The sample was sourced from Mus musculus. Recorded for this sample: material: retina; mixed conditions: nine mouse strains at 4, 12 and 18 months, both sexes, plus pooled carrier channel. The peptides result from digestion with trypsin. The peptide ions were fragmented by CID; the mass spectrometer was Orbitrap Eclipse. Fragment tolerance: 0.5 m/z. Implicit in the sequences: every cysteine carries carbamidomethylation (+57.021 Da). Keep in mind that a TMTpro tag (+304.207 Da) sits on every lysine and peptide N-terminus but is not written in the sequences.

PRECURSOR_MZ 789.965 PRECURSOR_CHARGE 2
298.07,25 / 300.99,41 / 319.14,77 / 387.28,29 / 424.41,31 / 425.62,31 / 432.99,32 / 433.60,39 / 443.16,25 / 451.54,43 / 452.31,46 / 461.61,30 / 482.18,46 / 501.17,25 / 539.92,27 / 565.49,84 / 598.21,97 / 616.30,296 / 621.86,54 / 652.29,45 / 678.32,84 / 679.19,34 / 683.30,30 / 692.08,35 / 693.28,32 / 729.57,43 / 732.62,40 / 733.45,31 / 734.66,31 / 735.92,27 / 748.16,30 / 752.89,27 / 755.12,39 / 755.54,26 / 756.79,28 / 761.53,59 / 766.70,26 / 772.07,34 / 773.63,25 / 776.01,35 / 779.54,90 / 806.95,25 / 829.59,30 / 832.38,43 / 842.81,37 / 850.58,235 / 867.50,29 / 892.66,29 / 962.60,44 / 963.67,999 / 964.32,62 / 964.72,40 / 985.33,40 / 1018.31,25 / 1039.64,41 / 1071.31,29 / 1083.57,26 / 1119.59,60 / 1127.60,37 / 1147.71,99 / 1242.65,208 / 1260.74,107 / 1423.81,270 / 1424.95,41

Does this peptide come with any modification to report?
Modifications to report: none.

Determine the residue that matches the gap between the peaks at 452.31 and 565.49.
The difference is 113.18, which corresponds to leucine or isoleucine (L/I), residue mass 113.08.

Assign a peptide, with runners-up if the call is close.
#1 FIITALPSIYH (99%)

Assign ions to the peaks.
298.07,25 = ? / 300.99,41 = ? / 319.14,77 = y2 / 387.28,29 = ? / 424.41,31 = a1 / 425.62,31 = ? / 432.99,32 = ? / 433.60,39 = ? / 443.16,25 = ? / 451.54,43 = ? / 452.31,46 = b1 / 461.61,30 = ? / 482.18,46 = ? / 501.17,25 = y4-H2O / 539.92,27 = ? / 565.49,84 = b2 / 598.21,97 = ? / 616.30,296 = y5 / 621.86,54 = ? / 652.29,45 = ? / 678.32,84 = b3 / 679.19,34 = b3 isotope / 683.30,30 = ? / 692.08,35 = ? / 693.28,32 = ? / 729.57,43 = ? / 732.62,40 = ? / 733.45,31 = ? / 734.66,31 = ? / 735.92,27 = ? / 748.16,30 = ? / 752.89,27 = ? / 755.12,39 = ? / 755.54,26 = ? / 756.79,28 = ? / 761.53,59 = b4-H2O / 766.70,26 = ? / 772.07,34 = ? / 773.63,25 = ? / 776.01,35 = ? / 779.54,90 = b4 / 806.95,25 = ? / 829.59,30 = ? / 832.38,43 = ? / 842.81,37 = ? / 850.58,235 = b5 / 867.50,29 = ? / 892.66,29 = ? / 962.60,44 = ? / 963.67,999 = b6 / 964.32,62 = ? / 964.72,40 = ? / 985.33,40 = ? / 1018.31,25 = ? / 1039.64,41 = ? / 1071.31,29 = ? / 1083.57,26 = ? / 1119.59,60 = ? / 1127.60,37 = y10 / 1147.71,99 = b8 / 1242.65,208 = b9-H2O / 1260.74,107 = b9 / 1423.81,270 = b10 / 1424.95,41 = b10 isotope

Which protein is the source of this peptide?
Thioredoxin-related transmembrane protein 1 (Tmx1, Q8VBT0), residues 95 to 105.

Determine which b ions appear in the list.
b1, b2, b3, b4, b5, b6, b8, b9 and b10.